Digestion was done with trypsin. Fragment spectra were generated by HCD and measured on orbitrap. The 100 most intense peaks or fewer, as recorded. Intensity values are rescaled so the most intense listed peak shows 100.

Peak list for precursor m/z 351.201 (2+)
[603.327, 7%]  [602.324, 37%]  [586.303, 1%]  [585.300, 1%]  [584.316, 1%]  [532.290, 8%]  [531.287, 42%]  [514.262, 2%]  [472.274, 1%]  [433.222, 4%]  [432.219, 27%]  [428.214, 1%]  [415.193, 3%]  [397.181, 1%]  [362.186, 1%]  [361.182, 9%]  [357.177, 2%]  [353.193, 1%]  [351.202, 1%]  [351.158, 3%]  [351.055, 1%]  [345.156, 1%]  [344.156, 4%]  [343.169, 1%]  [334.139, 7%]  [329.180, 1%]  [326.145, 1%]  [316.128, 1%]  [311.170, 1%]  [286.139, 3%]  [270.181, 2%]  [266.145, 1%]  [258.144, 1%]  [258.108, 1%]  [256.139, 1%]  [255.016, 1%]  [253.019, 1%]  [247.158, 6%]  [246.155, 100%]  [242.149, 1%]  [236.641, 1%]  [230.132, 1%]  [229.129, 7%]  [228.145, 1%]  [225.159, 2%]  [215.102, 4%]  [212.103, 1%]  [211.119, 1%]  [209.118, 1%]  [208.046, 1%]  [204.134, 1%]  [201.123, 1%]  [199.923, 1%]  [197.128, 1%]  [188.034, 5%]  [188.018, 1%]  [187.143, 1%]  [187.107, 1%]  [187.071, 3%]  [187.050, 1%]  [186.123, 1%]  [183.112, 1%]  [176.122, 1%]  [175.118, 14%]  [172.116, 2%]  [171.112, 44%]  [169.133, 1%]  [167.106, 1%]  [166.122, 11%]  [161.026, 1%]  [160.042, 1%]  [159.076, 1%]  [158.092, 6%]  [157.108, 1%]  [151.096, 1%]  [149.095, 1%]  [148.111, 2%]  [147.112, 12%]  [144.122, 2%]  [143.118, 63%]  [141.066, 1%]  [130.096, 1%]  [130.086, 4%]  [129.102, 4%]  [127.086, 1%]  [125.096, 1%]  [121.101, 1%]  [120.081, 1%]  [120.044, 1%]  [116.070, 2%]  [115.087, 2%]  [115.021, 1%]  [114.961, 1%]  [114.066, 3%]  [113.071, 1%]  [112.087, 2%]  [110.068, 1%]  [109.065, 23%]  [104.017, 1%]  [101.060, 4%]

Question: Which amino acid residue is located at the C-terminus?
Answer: That is arginine (R).

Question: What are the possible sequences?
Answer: VAVADAR [near certain]

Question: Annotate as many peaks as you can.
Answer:
m/z 112.09: imm(R-NH3)
m/z 143.12: a2
m/z 144.12: a2 iso1
m/z 157.11: y1-H2O
m/z 158.09: y1-NH3
m/z 159.08: internal-AD-CO
m/z 171.11: b2
m/z 172.12: b2 iso1
m/z 175.12: y1
m/z 176.12: y1 iso1
m/z 187.07: internal-AD
m/z 228.15: y2-H2O
m/z 229.13: y2-NH3
m/z 230.13: y2-NH3 iso1
m/z 242.15: internal-AVA
m/z 246.16: y2
m/z 247.16: y2 iso1
m/z 258.11: internal-ADA
m/z 266.15: y5++
m/z 270.18: b3
m/z 286.14: internal-VAD
m/z 343.17: y3-H2O
m/z 344.16: y3-NH3
m/z 345.16: y3-NH3 iso1
m/z 351.20: precursor++
m/z 357.18: internal-AVAD
m/z 361.18: y3
m/z 362.19: y3 iso1
m/z 415.19: y4-NH3
m/z 432.22: y4
m/z 433.22: y4 iso1
m/z 514.26: y5-NH3
m/z 531.29: y5
m/z 532.29: y5 iso1
m/z 584.32: y6-H2O
m/z 585.30: y6-NH3
m/z 586.30: y6-NH3 iso1
m/z 602.32: y6
m/z 603.33: y6 iso1

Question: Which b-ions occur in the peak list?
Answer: b2 and b3.

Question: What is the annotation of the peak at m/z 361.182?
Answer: The peak at m/z 361.182 comes from y3, that is, the last 3 residues (DAR), charge 1+.